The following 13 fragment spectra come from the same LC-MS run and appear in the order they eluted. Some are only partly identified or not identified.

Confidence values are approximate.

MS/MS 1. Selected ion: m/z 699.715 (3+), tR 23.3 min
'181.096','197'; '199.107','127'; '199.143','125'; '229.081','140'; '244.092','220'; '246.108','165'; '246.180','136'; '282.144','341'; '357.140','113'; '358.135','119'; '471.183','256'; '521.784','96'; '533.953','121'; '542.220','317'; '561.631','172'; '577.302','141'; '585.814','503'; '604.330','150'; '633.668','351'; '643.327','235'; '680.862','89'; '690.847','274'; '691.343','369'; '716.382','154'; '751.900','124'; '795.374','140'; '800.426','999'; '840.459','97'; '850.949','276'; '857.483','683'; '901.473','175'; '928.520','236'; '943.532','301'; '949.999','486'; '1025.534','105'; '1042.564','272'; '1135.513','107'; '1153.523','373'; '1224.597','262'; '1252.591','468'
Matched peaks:
800.43,y15++
950.00,y18++
633.67,y18+++
943.53,y8
850.95,y16++
901.47,y17++
716.38,y13++
199.14,b2
751.90,y14++
680.86,y12++
Possible peptides:
1) VVPTTPAATTSQPTKEANKR [very likely, 90%]

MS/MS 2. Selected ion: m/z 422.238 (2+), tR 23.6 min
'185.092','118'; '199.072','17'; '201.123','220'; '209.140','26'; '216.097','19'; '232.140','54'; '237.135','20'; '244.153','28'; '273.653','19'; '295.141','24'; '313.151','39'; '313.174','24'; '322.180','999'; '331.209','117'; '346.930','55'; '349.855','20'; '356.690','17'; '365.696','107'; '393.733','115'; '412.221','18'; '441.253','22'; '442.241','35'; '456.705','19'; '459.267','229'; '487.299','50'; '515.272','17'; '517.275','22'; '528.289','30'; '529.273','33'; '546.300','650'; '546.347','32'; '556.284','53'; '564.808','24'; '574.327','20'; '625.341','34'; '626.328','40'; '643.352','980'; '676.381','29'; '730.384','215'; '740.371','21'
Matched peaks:
322.18,y6++
643.35,y6
546.30,y5
459.27,y4
201.12,b2
730.38,y7
185.09,int. SP
331.21,y3
365.70,y7++
232.14,y2
626.33,y6-NH3
313.15,int. PSQ
442.24,y4-NH3
625.34,y6-H2O
529.27,y5-NH3
528.29,y5-H2O
313.17,y6-H2O++
295.14,int. PSQ-H2O
273.65,y5++
216.10,int. SQ
412.22,int. PSQV
356.69,y7-H2O++
Possible peptides:
1) ISPSQVGR [near certain, 99%]

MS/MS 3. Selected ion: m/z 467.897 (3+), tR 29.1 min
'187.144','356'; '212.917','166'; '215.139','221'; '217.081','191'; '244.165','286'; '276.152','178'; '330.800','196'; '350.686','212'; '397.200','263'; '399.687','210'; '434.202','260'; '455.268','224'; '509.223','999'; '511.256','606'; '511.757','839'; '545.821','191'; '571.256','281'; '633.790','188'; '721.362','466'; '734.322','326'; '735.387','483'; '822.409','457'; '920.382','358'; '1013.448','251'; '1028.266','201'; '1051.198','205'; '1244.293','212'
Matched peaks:
509.22,y9++
920.38,y8
734.32,y6
571.26,y5
434.20,y4
Possible peptides:
1) GLLTPGEYHSGDR [very likely, 90%]

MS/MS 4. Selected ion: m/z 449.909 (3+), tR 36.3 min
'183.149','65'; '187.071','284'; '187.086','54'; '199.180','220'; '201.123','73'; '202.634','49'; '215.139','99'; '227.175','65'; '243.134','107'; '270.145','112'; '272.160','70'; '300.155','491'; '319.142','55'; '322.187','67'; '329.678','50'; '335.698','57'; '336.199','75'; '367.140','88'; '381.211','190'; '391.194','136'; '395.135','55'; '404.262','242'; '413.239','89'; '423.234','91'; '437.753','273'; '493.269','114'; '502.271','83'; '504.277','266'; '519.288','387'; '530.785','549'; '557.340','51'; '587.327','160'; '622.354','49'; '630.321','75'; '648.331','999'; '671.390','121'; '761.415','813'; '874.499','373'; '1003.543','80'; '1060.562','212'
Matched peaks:
648.33,y5
761.42,y6
530.79,y9++
300.16,int. LGE
519.29,y4
874.50,y7
187.07,int. GE
437.75,y7++
404.26,y3
199.18,int. LL-CO
1060.56,y9
381.21,y6++
587.33,y10++
493.27,y8-H2O++
270.15,b3-H2O
243.13,int. EL
215.14,int. EL-CO
413.24,int. LGEL
502.27,y8++
1003.54,y8
630.32,y5-H2O
201.12,int. SL
227.18,int. LL
202.63,y3++
Possible peptides:
1) SSLGELLEDTKR [near certain, 99%]

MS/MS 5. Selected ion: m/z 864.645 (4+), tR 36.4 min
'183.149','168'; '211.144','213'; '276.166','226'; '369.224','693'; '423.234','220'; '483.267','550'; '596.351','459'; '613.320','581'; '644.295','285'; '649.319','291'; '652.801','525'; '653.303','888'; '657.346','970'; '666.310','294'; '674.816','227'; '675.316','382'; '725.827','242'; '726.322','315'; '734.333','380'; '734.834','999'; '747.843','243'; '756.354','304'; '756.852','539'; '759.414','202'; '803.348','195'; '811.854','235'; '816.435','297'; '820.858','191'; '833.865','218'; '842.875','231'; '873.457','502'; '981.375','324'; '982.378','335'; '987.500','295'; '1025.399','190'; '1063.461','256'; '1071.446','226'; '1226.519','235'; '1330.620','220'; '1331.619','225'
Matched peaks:
369.22,y3
483.27,y4
873.46,y8
596.35,y5
816.44,y7
987.50,y9
649.32,b5
1063.46,b9
1226.52,b10
1331.62,y12 13C
1330.62,y12
759.41,y6
Possible peptides:
1) IDEKYPDSDYPTLTDKEDPDMNGGYINPPR [very likely, 90%]

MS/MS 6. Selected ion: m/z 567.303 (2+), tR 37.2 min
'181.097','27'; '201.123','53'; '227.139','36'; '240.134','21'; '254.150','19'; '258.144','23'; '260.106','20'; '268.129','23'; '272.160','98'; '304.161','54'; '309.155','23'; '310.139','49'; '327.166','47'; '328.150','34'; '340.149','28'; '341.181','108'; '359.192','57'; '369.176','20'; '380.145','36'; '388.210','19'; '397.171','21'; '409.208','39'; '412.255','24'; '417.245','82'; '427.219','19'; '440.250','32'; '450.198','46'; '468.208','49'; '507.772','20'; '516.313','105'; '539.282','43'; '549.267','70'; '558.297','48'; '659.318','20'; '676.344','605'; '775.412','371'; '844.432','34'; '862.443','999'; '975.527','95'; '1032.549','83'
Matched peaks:
862.44,y7
676.34,y5
775.41,y6
341.18,b4-H2O
516.31,y4
272.16,b3
975.53,y8
1032.55,y9
417.25,y3
359.19,b4
304.16,y2
201.12,int. LS
558.30,prec-H2O++
844.43,y7-H2O
440.25,b5-H2O
258.14,int. GLS
240.13,int. GLS-H2O
659.32,y5-NH3
507.77,y9-H2O++
260.11,int. VC(cam)
388.21,y6++
254.15,b3-H2O
Possible peptides:
1) TGLSVC(cam)VLER [near certain, 99%]

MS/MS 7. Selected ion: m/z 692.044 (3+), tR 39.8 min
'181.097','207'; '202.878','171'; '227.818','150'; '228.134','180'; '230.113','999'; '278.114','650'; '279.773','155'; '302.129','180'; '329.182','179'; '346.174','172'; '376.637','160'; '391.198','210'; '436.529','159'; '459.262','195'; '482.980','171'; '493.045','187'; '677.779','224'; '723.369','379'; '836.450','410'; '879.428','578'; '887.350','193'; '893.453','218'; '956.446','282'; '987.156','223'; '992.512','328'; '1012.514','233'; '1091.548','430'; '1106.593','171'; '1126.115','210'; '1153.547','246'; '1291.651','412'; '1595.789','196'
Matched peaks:
230.11,b3
1291.65,y12
836.45,y7
723.37,y6
459.26,y8-H2O++
329.18,b4
Possible peptides:
1) SAAVVIKNPDGSVLDFSQVK [very likely, 90%]

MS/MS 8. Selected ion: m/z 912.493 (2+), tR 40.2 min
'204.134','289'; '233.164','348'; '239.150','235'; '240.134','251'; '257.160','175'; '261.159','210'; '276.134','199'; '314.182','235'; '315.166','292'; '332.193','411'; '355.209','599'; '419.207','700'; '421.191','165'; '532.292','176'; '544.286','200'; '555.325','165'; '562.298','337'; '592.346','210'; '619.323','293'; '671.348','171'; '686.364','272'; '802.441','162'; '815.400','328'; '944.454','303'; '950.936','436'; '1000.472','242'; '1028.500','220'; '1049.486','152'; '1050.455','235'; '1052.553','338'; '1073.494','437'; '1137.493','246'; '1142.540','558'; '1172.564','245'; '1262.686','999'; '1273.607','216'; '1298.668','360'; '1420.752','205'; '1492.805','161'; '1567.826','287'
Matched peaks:
1262.69,y11
332.19,y3
1052.55,y9
562.30,b5
315.17,y3-NH3
204.13,y2
1567.83,y14
240.13,b2-NH3
314.18,y3-H2O
239.15,b2-H2O
592.35,y5
1420.75,y13
544.29,b5-H2O
257.16,b2
671.35,int. PIGQFQ
1492.81,b13
Possible peptides:
1) KQFGTPIGQFQFIQGK [very likely, 90%]
Further peaks fit a co-eluting peptide: LFC(cam)ISGHVNNPC(cam)TVEEEMSIPM(ox)R (3+, m/z 912.75): b2 261.16, y3 419.21, b3 421.19, y4 532.29, y5 619.32, b9 1028.50, y9 1137.49, b10 1142.54

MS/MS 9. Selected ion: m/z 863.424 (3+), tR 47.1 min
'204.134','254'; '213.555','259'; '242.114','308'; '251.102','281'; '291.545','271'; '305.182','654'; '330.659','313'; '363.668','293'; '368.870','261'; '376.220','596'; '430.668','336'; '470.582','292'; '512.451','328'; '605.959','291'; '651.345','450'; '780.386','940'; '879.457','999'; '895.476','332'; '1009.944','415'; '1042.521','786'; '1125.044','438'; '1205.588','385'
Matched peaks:
879.46,y8
780.39,y7
1042.52,y9
305.18,y3
376.22,y4
651.35,y6
1205.59,y10
242.11,int. GPS
204.13,y2
Possible peptides:
1) VGPSPLLSKEEMDYYVEQFATGK [very likely, 90%]

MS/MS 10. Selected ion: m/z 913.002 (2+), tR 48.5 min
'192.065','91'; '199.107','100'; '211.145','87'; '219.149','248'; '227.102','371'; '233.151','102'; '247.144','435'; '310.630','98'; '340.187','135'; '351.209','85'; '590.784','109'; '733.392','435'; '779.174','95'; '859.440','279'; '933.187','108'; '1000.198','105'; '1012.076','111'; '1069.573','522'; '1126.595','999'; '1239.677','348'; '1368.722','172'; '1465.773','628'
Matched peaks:
1126.60,y12
1465.77,y15
1069.57,y11
247.14,b2
733.39,y15++
227.10,int. PE
1239.68,y13
859.44,y9
219.15,a2
1368.72,y14
340.19,int. LPE
199.11,int. PE-CO
211.15,int. LP
Possible peptides:
1) FVLPELGPIGSNGLANAR [very likely, 90%]

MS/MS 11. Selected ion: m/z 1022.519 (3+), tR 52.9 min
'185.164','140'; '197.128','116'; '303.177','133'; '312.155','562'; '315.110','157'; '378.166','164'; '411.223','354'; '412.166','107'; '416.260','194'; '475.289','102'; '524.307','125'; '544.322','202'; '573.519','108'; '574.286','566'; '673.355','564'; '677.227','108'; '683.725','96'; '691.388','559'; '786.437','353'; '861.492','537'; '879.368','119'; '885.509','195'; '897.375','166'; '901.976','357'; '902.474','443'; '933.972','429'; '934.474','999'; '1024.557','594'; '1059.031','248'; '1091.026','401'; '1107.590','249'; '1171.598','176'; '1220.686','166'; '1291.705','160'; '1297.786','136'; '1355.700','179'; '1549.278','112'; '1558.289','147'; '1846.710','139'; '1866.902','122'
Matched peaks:
1024.56,y8
574.29,int. PVDVY
673.36,int. PVDVYV
312.16,int. PVD
691.39,y5
861.49,y7
902.47,y16-CH4SO++ 13C
933.97,y16++
1091.03,y19++
901.98,y16-CH4SO++
411.22,int. VPVD
786.44,b7
1107.59,y9-CH4SO
1059.03,y19-CH4SO++
544.32,y4
885.51,b8
416.26,y3
1355.70,y11
1171.60,y9
1220.69,y10-CH4SO
378.17,int. DVY
315.11,int. PGC(cam)
185.16,a2
303.18,y2
524.31,b5
412.17,int. PGC(cam)P
Possible peptides:
1) IVPVDVYVPGC(cam)PPTSEALM(ox)YGIFQLQR [very likely, 90%]

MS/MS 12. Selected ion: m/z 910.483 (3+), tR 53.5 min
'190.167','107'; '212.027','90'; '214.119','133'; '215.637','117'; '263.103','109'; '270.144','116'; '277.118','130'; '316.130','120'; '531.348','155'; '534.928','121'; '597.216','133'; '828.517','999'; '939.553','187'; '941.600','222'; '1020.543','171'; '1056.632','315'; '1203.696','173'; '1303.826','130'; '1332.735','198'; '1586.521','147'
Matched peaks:
828.52,y8
1056.63,y10
941.60,y9
1332.74,y12
1203.70,y11
1020.54,b10
531.35,y5
214.12,b2
277.12,int. FE
263.10,int. FD
Possible peptides:
1) VNNGKPPALETFEEFDIPTVASLLK [very likely, 90%]

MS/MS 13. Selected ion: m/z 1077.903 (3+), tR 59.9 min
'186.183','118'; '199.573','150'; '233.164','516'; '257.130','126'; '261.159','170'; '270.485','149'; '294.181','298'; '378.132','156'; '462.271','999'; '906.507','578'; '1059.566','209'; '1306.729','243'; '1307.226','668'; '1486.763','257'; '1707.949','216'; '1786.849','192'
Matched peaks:
462.27,y4
1307.23,y25++ 13C
906.51,y8
233.16,a2
294.18,y2
1306.73,y25++
261.16,b2
378.13,int. FDD
Possible peptides:
1) IFDDEPLTALAATIGRDNGEILPFSIPAFK [toss-up, 60%]

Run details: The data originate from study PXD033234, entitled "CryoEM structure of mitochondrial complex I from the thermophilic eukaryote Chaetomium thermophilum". The sample comes from Thermochaetoides thermophila. The sample: material: purified mitochondrial complex I. The protein sample was treated with trypsin for digestion. Measured on Orbitrap Fusion Lumos (HCD).